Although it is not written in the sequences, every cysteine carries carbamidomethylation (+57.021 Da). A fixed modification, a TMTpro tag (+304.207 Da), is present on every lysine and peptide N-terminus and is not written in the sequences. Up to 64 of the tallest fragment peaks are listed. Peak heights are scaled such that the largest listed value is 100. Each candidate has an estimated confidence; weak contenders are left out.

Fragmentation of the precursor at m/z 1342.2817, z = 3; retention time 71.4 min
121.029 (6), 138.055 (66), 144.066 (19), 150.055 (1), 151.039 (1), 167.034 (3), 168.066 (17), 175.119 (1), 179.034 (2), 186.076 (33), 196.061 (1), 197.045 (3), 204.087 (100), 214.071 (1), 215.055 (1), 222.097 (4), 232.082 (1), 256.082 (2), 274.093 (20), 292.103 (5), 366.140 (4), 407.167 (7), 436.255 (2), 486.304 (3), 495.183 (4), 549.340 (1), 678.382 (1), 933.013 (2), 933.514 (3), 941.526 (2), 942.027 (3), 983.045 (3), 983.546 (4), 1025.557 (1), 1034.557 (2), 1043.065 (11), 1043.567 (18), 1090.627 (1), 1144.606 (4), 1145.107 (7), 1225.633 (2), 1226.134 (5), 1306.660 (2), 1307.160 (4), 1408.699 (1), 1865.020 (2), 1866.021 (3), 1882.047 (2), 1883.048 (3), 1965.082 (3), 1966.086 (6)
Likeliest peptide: MIENGSLSFLPTLR carrying about 2143 Da of N-glycan of unsettled composition, fairly high, 90%
Fragment assignments:
121.029 6 ?
138.055 66 HexNAc fragment
144.066 19 HexNAc fragment
150.055 1 ?
151.039 1 ?
167.034 3 ?
168.066 17 HexNAc-2H2O
175.119 1 y1
179.034 2 ?
186.076 33 HexNAc-H2O
196.061 1 ?
197.045 3 ?
204.087 100 HexNAc
214.071 1 ?
215.055 1 ?
222.097 4 ?
232.082 1 ?
256.082 2 ?
274.093 20 ?
292.103 5 ?
366.140 4 HexHexNAc
407.167 7 ?
436.255 2 b1
486.304 3 y4
495.183 4 ?
549.340 1 b2
678.382 1 b3
933.013 2 ?
933.514 3 ?
941.526 2 Y0++
942.027 3 Y0++ isotope
983.045 3 ?
983.546 4 ?
1025.557 1 ?
1034.557 2 ?
1043.065 11 Y1++
1043.567 18 Y1++ isotope
1090.627 1 y10
1144.606 4 Y2++
1145.107 7 Y2++ isotope
1225.633 2 Y3++
1226.134 5 Y3++ isotope
1306.660 2 Y4++
1307.160 4 Y4++ isotope
1408.699 1 ?
1865.020 2 ?
1866.021 3 ?
1882.047 2 Y0
1883.048 3 Y0 isotope
1965.082 3 ?
1966.086 6 ?

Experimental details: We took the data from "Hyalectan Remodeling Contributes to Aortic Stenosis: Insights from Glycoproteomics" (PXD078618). The sample was obtained from Homo sapiens. Conditions of this sample: material: aortic valve leaflet; extract: guanidine HCl extract, glycopeptide enriched (HILIC-Z); multiplexed groups: control valve, noncalcified and calcified regions of diseased valve, pooled reference. Protein digestion was performed with trypsin. Spectra were acquired by HCD fragmentation; the instrument was Orbitrap Ascend.